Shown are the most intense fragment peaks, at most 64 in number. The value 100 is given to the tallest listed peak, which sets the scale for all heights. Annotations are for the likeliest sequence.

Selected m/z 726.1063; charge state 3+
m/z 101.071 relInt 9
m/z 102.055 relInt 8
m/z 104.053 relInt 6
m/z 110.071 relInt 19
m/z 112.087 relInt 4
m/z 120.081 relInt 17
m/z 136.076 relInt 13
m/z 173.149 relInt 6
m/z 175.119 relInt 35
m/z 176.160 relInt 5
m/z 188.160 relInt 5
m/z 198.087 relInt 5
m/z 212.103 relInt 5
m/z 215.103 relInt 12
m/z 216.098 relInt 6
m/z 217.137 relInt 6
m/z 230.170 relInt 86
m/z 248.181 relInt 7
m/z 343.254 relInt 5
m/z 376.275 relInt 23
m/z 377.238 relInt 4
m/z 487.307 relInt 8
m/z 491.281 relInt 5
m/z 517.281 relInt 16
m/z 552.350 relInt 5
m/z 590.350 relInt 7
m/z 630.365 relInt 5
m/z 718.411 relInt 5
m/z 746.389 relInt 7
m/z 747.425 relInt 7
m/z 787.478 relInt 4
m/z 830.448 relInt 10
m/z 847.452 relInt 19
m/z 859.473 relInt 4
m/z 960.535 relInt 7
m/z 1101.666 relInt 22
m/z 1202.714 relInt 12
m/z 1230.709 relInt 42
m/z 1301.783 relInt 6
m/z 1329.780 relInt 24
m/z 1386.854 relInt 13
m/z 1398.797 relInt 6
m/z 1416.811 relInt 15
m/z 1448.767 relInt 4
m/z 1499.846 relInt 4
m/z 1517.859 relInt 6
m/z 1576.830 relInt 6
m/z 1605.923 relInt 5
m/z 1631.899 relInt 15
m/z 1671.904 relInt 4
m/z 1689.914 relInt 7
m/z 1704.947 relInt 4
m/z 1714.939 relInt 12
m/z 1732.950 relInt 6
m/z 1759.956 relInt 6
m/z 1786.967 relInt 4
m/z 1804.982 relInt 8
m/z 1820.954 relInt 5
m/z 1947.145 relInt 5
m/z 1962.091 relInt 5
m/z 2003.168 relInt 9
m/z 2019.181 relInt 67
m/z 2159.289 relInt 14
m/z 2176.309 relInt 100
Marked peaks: 376.275 y1+ +K[+229.1629], 552.350 y5++, 377.238 b1+ +[+229.1629]-F, 491.281 b3+ +GG, 590.350 b4+ +V, 718.411 b5+ +Q, 847.452 b6+ +E, 960.535 b7+ +L, 2176.309 prec+, 101.071 Q immonium, 102.055 E immonium, 120.081 F immonium, 230.170 intact tag
Interpretation: [+229.1629]-FGGVQELLNQQK[+229.1629]K[+229.1629]
Match probability: 0.90
Modifications: a TMT 6/10/11-plex tag on the N-terminus, a TMT 6/10/11-plex tag on K12 and a TMT 6/10/11-plex tag on K13 | Elemental formula: C90[13C]12H169N22[15N]3O26 | Calculated monoisotopic mass: 2175.2984 Da | Error: -0.6 ppm | Intensity explained: 35% | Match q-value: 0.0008 | Observed mass: 2175.297 Da | Residues the ladder does not order: N9-K12

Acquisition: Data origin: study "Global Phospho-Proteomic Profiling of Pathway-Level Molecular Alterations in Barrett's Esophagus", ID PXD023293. The material is from Homo sapiens. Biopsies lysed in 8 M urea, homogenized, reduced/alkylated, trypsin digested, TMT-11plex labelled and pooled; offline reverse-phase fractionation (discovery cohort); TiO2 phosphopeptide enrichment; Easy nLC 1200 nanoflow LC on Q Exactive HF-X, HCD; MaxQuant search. Experimental condition: material: esophageal biopsy; multiplexed: Barrett's esophagus, paired adjacent normal and non-Barrett's control biopsies. Protein cleavage by trypsin. The mass spectrometer used for acquisition was Q Exactive HF-X. Multiply charged fragments may be listed at their singly charged m/z, since the data were charge-deconvoluted.